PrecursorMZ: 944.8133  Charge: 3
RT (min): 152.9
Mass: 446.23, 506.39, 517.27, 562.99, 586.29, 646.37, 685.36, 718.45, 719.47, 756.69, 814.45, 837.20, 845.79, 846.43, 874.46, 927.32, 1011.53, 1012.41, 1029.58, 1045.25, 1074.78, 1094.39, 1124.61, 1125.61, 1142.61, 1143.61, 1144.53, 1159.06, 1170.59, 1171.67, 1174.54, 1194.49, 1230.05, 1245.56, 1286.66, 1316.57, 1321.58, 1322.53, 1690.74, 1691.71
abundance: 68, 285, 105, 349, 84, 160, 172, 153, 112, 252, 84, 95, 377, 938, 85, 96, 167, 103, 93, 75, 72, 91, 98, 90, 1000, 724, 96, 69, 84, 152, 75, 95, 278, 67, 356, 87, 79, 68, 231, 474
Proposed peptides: {"[+229.1629]-ENLVEQSIPSNAC[+57.0215]SSLEVEAAISR": 0.90}
Monoisotopic mass: 2831.4174 Da; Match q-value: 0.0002
Annotation:
446.23	y4
517.27	y5 +A
646.37	y6 +E
874.46	y8 +EV
1321.58	y12
1690.74	y16
845.79	y16++
1074.78	y20++
586.29	b3 +[+229.1629]-ENL
685.36	b4 +V
814.45	b5 +E
1029.58	b7 +QS
1142.61	b8 +I
756.69	b12++
1094.39	b18++
1159.06	b19++ +E
1194.49	b20++ +A
1230.05	b21++ +A
1171.67	y22-H2O++
1011.53	b7-H2O
1012.41	b7-H2O iso1
1143.61	b8 iso1
1322.53	y12 iso1

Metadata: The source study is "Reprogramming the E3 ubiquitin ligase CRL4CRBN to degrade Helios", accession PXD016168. Sample organism: Homo sapiens. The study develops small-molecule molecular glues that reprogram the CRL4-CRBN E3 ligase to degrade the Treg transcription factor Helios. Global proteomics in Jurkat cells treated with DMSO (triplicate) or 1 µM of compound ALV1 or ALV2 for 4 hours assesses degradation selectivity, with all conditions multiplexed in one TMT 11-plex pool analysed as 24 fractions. The sample: run type: fraction series; strain: Jurkat; material: cells; health: T-cell acute lymphoblastic leukemia cell line; time: 4 hours; tmt channels: vehicle (DMSO) x3, ALV1 1 µM, ALV2 1 µM; fraction: 5. Proteins were digested with trypsin. MS2 spectra: CID, acquired on Orbitrap Fusion Lumos. Low-resolution MS/MS; allow 0.5 m/z on fragment masses.